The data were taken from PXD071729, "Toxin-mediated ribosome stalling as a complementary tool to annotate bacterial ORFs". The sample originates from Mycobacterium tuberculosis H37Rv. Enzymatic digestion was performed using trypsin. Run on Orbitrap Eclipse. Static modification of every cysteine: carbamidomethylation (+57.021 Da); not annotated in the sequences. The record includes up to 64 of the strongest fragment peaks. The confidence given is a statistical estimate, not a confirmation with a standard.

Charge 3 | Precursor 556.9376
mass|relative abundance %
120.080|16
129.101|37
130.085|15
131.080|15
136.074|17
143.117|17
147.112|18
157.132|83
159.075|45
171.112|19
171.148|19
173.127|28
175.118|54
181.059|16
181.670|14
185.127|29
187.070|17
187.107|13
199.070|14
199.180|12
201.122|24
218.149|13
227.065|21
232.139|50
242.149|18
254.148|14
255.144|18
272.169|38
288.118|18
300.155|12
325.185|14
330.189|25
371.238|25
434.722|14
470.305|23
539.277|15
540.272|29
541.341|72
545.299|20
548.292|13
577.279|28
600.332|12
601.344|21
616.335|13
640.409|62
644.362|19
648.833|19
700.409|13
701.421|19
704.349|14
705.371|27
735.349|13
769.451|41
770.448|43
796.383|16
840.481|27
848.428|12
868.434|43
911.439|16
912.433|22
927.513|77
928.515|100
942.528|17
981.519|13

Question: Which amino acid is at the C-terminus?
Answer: It is lysine (K).

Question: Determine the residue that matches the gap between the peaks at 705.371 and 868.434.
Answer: The peaks are 163.063 apart, matching tyrosine (Y) with residue mass 163.063.

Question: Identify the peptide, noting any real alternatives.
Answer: EDQSDLIYKTEEAK
Reliability: 99%

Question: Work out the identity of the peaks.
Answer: 147.112 is y1, 218.149 is y2, 577.279 is y5, 705.371 is y6, 868.434 is y7, 434.722 is y7²⁺, 981.519 is y8, 648.833 is y11²⁺, 129.101 is y1-H2O, 130.085 is y1-NH3, 201.122 is y2-NH3, 704.349 is y12-NH3²⁺, 227.065 is b2-H2O, 136.074 is imm Y
Looks chimeric with: ALSAEVAVVPR/2 at m/z 556.33, with 175.118 is y1, 185.127 is b2, 272.169 is y2, 371.238 is y3, 470.305 is y4, 541.341 is y5, 640.409 is y6, 769.451 is y7, 840.481 is b9